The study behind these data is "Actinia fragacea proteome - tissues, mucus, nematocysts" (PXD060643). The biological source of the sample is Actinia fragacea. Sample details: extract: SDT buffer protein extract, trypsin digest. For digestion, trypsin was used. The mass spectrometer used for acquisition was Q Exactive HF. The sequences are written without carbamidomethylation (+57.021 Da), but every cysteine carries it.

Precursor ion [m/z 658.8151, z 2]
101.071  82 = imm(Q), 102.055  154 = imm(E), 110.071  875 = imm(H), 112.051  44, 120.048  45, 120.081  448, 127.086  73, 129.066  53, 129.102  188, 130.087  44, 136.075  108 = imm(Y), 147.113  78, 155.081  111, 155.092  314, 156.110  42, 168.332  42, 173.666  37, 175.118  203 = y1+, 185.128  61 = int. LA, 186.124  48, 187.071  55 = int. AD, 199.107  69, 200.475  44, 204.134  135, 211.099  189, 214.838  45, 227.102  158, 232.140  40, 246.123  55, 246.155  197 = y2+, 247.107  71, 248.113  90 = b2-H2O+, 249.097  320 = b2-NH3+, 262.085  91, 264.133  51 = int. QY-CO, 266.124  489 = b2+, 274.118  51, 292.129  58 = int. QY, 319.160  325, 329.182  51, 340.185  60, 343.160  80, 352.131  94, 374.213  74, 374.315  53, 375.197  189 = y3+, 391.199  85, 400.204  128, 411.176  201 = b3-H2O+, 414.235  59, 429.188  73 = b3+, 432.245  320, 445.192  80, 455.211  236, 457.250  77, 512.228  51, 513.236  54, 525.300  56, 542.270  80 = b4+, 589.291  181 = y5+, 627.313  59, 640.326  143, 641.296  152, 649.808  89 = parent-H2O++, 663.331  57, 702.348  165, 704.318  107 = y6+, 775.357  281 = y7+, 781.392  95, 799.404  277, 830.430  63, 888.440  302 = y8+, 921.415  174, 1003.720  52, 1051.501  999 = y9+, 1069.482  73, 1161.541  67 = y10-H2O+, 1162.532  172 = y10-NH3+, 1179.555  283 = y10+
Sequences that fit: {"HQYLADVDEAR": "99%"}
Molecular formula: C56H85N17O20; Theoretical neutral mass: 1315.6157 Da; Error: -0.0 ppm; Explained intensity: 50%; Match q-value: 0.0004; Neutral mass: 1315.616 Da; Cleavage: one end was not made by the enzyme